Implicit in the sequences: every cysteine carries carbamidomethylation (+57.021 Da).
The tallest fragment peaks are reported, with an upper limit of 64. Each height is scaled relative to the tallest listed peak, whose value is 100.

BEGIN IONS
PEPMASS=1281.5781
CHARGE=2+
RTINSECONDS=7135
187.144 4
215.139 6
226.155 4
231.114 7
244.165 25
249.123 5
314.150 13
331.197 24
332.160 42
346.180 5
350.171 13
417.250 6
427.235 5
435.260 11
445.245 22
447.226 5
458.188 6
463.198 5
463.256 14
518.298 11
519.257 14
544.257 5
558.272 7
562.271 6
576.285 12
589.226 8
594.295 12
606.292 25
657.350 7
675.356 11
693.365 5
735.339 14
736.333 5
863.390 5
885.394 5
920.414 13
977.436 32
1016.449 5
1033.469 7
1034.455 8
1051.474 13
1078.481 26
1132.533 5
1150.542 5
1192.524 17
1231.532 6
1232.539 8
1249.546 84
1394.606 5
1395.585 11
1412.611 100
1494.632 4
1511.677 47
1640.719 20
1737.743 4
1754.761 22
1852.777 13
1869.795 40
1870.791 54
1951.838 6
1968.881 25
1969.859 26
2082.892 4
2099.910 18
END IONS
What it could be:
1) FTTIMVDNEVYGNTGGQESGMSPK, probability 0.99
Mass error: +0.1 ppm
Explained intensity: 86%
Bonds covered: 20 of 23
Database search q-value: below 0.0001
Neutral mass: 2561.142 Da
Peak identities:
mz,ion
244.17,y2
331.20,y3
519.26,y5
606.29,y6
735.34,y7
863.39,y8
920.41,y9
977.44,y10
1078.48,y11
1192.52,y12
1249.55,y13
1412.61,y14
1511.68,y15
1640.72,y16
1754.76,y17
1869.80,y18
2099.91,y20
249.12,b2
350.17,b3
463.26,b4
594.30,b5
693.37,b6
1051.47,b9
1150.54,b10
226.16,y2-H2O
1231.53,y13-H2O
1394.61,y14-H2O
1395.59,y14-NH3
1737.74,y17-NH3
1852.78,y18-NH3
1951.84,y19-NH3
231.11,b2-H2O
332.16,b3-H2O
445.25,b4-H2O
576.29,b5-H2O
675.36,b6-H2O
1033.47,b9-H2O
1034.46,b9-NH3
1132.53,b10-H2O
2082.89,b20-H2O
435.26,a4
187.14,int TI-CO
215.14,int TI
346.18,int TIM
447.23,int TTIM
458.19,int VDNE
1232.54,y13-H2O iso1
1870.79,y18 iso1

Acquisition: Species: Aquifex aeolicus. The peptides come from proteins digested with trypsin. Acquisition: HCD on Q Exactive.